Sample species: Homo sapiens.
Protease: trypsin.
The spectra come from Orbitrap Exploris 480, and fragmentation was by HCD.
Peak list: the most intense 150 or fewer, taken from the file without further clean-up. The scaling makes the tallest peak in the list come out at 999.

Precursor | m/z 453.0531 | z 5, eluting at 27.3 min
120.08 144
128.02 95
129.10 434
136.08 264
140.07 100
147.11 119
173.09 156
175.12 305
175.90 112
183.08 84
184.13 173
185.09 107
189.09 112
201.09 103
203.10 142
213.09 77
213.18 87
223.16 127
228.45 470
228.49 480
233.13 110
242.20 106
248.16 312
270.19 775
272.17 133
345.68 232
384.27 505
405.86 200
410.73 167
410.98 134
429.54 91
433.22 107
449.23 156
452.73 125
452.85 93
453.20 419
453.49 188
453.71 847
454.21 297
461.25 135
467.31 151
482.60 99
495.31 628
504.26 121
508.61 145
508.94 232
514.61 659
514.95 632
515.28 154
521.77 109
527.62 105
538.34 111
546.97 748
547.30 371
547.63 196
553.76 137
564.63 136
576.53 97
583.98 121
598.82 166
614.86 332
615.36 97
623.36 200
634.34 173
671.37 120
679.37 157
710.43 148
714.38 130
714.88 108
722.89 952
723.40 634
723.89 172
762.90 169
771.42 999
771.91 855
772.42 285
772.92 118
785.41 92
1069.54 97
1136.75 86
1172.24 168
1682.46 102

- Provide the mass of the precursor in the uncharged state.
  The value is 2260.229 Da, the product of (m/z − 1.00728) and 5.

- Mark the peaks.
  175.12 y1, 538.34 y4, 710.43 y6, 614.86 y10^2+, 679.37 y11^2+, 722.89 y12^2+, 771.42 y13^2+, 514.61 y13^3+, 546.97 y14^3+, 270.19 b2, 184.13 b3^2+, 495.31 b4, 248.16 b4^2+, 623.36 b5, 714.38 y12-17^2+, 762.90 y13-17^2+, 242.20 a2, 467.31 a4, 173.09 int(TA), 185.09 int(PS), 514.95 y13^3+ isotope, 515.28 y13^3+ 2nd isotope, 547.30 y14^3+ isotope, 547.63 y14^3+ 2nd isotope, 615.36 y10^2+ isotope, 714.88 y12-17^2+ isotope, 723.40 y12^2+ isotope, 723.89 y12^2+ 2nd isotope, 771.91 y13^2+ isotope, 772.42 y13^2+ 2nd isotope, 772.92 y13^2+ 3rd isotope

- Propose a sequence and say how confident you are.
  RLPQQPPSEQRPHTAHLLR, near certain